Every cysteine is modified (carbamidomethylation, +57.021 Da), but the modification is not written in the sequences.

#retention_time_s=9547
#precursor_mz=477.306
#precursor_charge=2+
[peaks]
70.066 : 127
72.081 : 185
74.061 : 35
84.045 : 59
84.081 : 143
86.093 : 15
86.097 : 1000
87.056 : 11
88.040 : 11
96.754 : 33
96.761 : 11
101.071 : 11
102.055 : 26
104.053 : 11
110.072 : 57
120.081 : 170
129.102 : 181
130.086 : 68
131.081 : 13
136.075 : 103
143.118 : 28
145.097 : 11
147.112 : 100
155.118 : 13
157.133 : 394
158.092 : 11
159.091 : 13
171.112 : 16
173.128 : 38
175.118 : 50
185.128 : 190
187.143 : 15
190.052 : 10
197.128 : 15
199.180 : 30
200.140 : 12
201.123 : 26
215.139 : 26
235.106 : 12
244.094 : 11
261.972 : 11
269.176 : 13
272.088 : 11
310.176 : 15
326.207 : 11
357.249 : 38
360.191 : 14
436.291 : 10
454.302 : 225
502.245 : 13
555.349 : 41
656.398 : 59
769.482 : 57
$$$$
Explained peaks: P immonium (70.066), T immonium (74.061), K-NH3 immonium (84.081), L/I immonium (86.097), y1-H2O (129.102), y1-NH3 (130.086), y1 (147.112), a2 (157.133), b2 (185.128), int(LT-CO) (187.143), int(LT-H2O) (197.128), int(LT) (215.139), y5-H2O(2+) (269.176), y3 (357.249), y4-H2O (436.291), y4 (454.302), y5 (555.349), y6 (656.398), y7 (769.482)
Peptide call: ALLTTPPLK, probability 0.99
Modified residues: none
Chemical formula: C45H80N10O12
Theoretical neutral mass: 952.5957 Da
Intensity explained: 72%
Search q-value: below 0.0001
Observed mass: 952.597 Da
Order not shown by the fragments: A1-L2, P7-L8

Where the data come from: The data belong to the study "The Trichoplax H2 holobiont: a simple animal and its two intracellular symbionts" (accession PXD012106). In terms of species, the sample is from Trichoplax sp. H2. Conditions of this sample: material: whole animals. enzyme=trypsin. Note that the data were acquired on Q Exactive with HCD fragmentation.